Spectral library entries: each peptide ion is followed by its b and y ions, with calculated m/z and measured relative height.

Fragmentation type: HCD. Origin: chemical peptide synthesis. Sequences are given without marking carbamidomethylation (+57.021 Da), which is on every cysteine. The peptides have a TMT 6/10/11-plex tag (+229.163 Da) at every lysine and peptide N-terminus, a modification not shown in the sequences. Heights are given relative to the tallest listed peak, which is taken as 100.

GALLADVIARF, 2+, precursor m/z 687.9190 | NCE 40
166.086:2.0 (y(1))
287.192:15.0 (b(1))
322.187:6.0 (y(2))
358.229:25.0 (b(2))
393.224:5.0 (y(3))
471.313:34.0 (b(3))
506.309:4.0 (y(4))
584.397:26.0 (b(4))
605.377:58.0 (y(5))
655.434:11.0 (b(5))
720.404:5.0 (y(6))
770.461:100.0 (b(6))
791.441:7.0 (y(7))
869.529:31.0 (b(7))
904.525:7.0 (y(8))
982.613:6.0 (b(8))
1017.609:5.0 (y(9))
1053.651:4.0 (b(9))
1088.646:3.0 (y(10))

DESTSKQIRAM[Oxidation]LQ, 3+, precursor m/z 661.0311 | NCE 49
147.076:56.0 (y(1))
260.160:14.0 (y(2))
345.197:100.0 (b(1))
474.240:52.0 (b(2))
553.808:41.0 (b(6)²⁺)
561.272:36.0 (b(3))
617.838:40.0 (b(7)²⁺)
634.334:15.0 (y(5))
660.387:14.0 (y(9)²⁺)
662.319:20.0 (b(4))
674.380:17.0 (b(8)²⁺)
749.352:14.0 (b(5))
787.949:3.0 (b(10)²⁺)

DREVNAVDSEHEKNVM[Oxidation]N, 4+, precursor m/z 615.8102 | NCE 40
133.061:10.0 (y(1))
251.153:3.0 (b(2)²⁺)
280.096:13.0 (y(2))
315.674:4.0 (b(3)²⁺)
345.197:16.0 (b(1))
365.208:2.0 (b(4)²⁺)
422.230:9.0 (b(5)²⁺)
457.748:16.0 (b(6)²⁺)
494.578:41.0 (b(11)³⁺)
507.283:16.0 (b(7)²⁺)
537.592:21.0 (b(12)³⁺)
564.796:100.0 (b(8)²⁺)
608.312:36.0 (b(9)²⁺)
656.678:8.0 (b(13)³⁺)
672.833:98.0 (b(10)²⁺)
694.692:15.0 (b(14)³⁺)
741.363:12.0 (b(11)²⁺)
805.884:4.0 (b(12)²⁺)
914.489:4.0 (b(6))
1128.585:4.0 (b(8))
1344.659:4.0 (b(10))

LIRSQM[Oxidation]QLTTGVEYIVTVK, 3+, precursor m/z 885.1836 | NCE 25
376.276:66.7 (y(1))
475.344:33.3 (y(2))
576.392:66.7 (y(3))
675.460:66.7 (y(4))
787.450:33.3 (b(12)²⁺)
851.972:66.7 (b(13)²⁺)
933.503:66.7 (b(14)²⁺)
990.045:100.0 (b(15)²⁺)
1039.579:66.7 (b(16)²⁺)
1090.103:33.3 (b(17)²⁺)

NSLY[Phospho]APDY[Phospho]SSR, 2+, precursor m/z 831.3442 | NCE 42
175.119:84.0 (y(1))
262.151:28.0 (y(2))
344.213:92.0 (b(1))
349.183:27.0 (y(3))
431.245:86.0 (b(2))
544.329:86.0 (b(3))
592.213:100.0 (y(4))
787.359:54.0 (b(4))
804.292:42.0 (y(6))
858.396:29.0 (b(5))
875.329:26.0 (y(7))
1070.476:16.0 (b(7))
1118.359:6.0 (y(8))
1231.443:3.0 (y(9))
1318.475:5.0 (y(10))
1487.569:4.0 (b(10))